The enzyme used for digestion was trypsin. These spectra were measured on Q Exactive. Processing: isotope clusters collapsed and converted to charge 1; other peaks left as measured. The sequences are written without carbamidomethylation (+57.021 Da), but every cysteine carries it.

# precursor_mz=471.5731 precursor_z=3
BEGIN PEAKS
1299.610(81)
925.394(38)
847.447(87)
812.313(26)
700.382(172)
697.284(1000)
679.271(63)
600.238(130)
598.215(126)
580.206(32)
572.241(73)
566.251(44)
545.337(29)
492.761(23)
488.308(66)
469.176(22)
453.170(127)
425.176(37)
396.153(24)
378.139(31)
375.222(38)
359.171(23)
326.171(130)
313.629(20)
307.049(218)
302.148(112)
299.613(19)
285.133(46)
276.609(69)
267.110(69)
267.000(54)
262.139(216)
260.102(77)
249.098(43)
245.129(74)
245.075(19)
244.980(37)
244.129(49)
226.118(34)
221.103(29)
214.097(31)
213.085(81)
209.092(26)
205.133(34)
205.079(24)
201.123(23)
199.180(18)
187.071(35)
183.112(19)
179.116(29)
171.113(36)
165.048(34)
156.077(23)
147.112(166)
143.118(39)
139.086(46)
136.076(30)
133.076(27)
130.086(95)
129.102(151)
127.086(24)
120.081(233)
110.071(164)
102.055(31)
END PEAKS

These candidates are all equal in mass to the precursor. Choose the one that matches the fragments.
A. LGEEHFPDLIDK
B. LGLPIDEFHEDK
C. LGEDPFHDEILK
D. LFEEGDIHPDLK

The answer is A. Totals of matched b and y ions: 11 for A, 4 for B, 3 for C and 3 for D.

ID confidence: 0.99
Peak assignments:
102.055  E immonium
110.071  H immonium
120.081  F immonium
129.102  y1-H2O
130.086  y1-NH3
143.118  a2
147.112  y1
171.113  b2
244.129  y2-H2O
262.139  y2
326.171  PDL internal
375.222  y3
453.170  GEEH internal
488.308  y4
492.761  y8++
566.251  b5
700.382  y6
847.447  y7
925.394  b8
1299.610  y11